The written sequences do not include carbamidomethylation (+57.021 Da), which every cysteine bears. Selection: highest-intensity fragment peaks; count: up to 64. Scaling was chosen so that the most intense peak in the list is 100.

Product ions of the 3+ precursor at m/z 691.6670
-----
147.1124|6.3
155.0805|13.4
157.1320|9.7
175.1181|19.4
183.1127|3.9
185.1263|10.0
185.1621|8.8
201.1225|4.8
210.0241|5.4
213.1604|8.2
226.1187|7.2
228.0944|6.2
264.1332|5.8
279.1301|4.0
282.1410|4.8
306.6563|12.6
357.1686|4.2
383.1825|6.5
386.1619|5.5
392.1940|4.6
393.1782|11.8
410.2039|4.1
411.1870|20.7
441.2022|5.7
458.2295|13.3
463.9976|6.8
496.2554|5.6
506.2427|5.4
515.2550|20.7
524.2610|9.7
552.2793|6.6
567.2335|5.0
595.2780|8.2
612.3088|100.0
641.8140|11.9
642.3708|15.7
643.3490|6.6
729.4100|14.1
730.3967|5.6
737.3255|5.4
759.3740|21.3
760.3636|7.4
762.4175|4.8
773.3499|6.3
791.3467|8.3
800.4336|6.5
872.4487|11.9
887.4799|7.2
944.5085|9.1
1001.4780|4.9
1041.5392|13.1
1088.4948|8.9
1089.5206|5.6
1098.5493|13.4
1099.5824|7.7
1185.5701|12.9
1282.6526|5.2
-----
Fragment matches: 175.1181 = y1 +R, 458.2295 = y4 +PGE, 515.2550 = y5 +G, 612.3088 = y6 +P, 306.6563 = y6 2+, 759.3740 = y7 +F, 872.4487 = y8 +L, 1001.4780 = y9 +E, 1185.5701 = y11 +PS, 1282.6526 = y12 +P, 641.8140 = y12 2+, 791.3467 = b10, 441.2022 = y4-NH3, 595.2780 = y6-NH3, 228.0944 = b3-H2O, 386.1619 = b5-H2O, 773.3499 = b10-H2O, 155.0805 = internal PG, 226.1187 = internal GAP, 264.1332 = internal PPS-H2O, 282.1410 = internal PPS, 411.1870 = internal PPSE
Call: STGSASTAGAPPSELFPGPGER (90%)
Formula: C88H137N25O33
Calculated monoisotopic mass: 2071.9811 Da
Matched intensity: 55%
Bond coverage: 9 of 21
From protein: SRC kinase signaling inhibitor 1 (Srcin1, Q9QWI6)
Location: 595-616
Protein's organism: Mus musculus

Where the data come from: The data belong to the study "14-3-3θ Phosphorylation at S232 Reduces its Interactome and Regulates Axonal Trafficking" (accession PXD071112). The biological material was derived from Mus musculus. The peptides come from proteins digested with trypsin. Peptides were fragmented with HCD and the spectra were recorded on LTQ Orbitrap Velos.